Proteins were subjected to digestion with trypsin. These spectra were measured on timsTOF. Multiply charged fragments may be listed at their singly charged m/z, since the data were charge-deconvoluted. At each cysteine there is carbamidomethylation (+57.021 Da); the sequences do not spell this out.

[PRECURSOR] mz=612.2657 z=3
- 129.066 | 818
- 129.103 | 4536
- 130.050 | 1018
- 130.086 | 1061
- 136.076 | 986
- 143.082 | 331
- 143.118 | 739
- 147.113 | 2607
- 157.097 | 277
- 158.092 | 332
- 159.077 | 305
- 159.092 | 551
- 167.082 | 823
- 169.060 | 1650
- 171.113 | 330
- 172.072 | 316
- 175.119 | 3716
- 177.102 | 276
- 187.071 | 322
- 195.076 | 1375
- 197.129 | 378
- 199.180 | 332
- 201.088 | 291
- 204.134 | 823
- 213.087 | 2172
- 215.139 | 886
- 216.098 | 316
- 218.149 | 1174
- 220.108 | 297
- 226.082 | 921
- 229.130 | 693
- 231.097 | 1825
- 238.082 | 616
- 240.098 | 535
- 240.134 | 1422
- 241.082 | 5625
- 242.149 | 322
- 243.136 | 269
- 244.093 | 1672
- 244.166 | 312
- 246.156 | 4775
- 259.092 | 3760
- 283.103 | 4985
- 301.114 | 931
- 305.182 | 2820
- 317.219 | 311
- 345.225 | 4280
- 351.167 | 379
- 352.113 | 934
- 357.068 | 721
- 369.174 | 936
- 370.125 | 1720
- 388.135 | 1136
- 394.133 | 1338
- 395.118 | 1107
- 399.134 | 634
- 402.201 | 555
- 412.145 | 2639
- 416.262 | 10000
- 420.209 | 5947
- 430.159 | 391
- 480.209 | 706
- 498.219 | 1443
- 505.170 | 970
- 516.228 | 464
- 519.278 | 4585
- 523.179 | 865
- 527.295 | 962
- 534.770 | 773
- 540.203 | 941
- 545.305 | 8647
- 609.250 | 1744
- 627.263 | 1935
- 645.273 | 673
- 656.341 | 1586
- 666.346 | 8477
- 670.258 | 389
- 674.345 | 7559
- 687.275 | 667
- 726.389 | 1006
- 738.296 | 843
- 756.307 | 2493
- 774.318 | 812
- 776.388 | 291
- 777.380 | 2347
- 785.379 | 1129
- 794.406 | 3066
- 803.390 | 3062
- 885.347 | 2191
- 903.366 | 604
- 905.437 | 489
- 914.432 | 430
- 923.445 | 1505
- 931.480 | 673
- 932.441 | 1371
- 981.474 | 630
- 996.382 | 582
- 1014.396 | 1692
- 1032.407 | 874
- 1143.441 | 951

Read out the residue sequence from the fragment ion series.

The precursor at m/z 612.2657, charge 3+, has a neutral mass of 1833.775 Da.

y series, read from the C-terminus, starting from water plus a proton (19.018):
y1 175.119: +156.101 = R
y2 246.156: +71.037 = A
y3 345.225: +99.069 = V
y4 416.262: +71.037 = A
y5 545.305: +129.043 = E
y6 674.345: +129.040 = E
y7 803.390: +129.045 = E
y8 932.441: +129.051 = E
How far from the last y ion to MH+? 902.34 = a gap, left open

b series, reading in from the N-terminus, initial value a proton (1.007):
b2 259.092: +258.085 = a gap consistent with E + E
b3 388.135: +129.043 = E
b4 516.228: +128.093 = K
b5 645.273: +129.045 = E
b6 774.318: +129.045 = E
b7 903.366: +129.048 = E
b8 1032.407: +129.041 = E

Putting the steps together: <gap 258.085>EKEEEEEEEAVAR. This is not a full sequence.

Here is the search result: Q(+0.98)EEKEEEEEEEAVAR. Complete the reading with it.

Q(+0.98)E weighs 258.085, for the gap of 258.085.
Whole peptide: calculated 1833.775 Da, measured 1833.775.

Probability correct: 99%
Fragment matches:
m/z 143.118: AV-CO internal
m/z 158.092: y1-NH3
m/z 171.113: AV internal
m/z 175.119: y1
m/z 201.088: EA internal
m/z 229.130: y2-NH3
m/z 231.097: a2
m/z 241.082: b2-H2O
m/z 242.149: AVA internal
m/z 246.156: y2
m/z 259.092: b2
m/z 345.225: y3
m/z 370.125: b3-H2O
m/z 388.135: b3
m/z 402.201: y7^2+
m/z 416.262: y4
m/z 498.219: b4-H2O
m/z 516.228: b4
m/z 527.295: y5-H2O
m/z 545.305: y5
m/z 627.263: b5-H2O
m/z 645.273: b5
m/z 656.341: y6-H2O
m/z 674.345: y6
m/z 756.307: b6-H2O
m/z 774.318: b6
m/z 785.379: y7-H2O
m/z 803.390: y7
m/z 885.347: b7-H2O
m/z 903.366: b7
m/z 932.441: y8
m/z 1014.396: b8-H2O
m/z 1032.407: b8
m/z 1143.441: b9-H2O